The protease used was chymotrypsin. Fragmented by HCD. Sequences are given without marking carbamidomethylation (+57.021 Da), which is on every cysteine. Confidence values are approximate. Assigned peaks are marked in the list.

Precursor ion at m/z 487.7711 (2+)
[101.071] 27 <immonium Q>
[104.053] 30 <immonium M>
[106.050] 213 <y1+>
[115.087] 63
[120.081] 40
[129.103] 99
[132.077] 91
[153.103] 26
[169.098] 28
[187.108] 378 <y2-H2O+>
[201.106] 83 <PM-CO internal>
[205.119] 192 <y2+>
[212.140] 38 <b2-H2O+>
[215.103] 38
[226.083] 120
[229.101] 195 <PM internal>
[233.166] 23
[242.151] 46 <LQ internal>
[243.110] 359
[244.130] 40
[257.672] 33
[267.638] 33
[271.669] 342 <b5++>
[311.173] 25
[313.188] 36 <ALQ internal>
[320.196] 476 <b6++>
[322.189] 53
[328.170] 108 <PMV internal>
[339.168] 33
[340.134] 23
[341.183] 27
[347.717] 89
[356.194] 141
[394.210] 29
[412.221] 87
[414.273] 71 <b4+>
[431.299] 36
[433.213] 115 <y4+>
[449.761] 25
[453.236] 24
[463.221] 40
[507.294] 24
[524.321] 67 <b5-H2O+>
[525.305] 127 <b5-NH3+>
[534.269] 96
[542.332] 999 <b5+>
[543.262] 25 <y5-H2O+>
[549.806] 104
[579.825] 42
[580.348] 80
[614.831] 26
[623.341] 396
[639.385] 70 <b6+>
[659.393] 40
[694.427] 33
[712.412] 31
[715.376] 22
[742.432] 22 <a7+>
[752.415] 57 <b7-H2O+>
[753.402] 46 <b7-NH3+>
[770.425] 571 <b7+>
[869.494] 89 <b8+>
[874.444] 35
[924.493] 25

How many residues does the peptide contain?
A total of 9 residues.

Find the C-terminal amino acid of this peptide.
Serine (S).

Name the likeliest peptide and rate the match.
KTALQPMVS
ID confidence: very strong

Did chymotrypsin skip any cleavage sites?
1, namely after L4.

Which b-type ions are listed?
b4, b5, b6, b7 and b8.

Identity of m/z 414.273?
m/z 414.273, ion b4+, the first 4 residues (KTAL), charge 1+.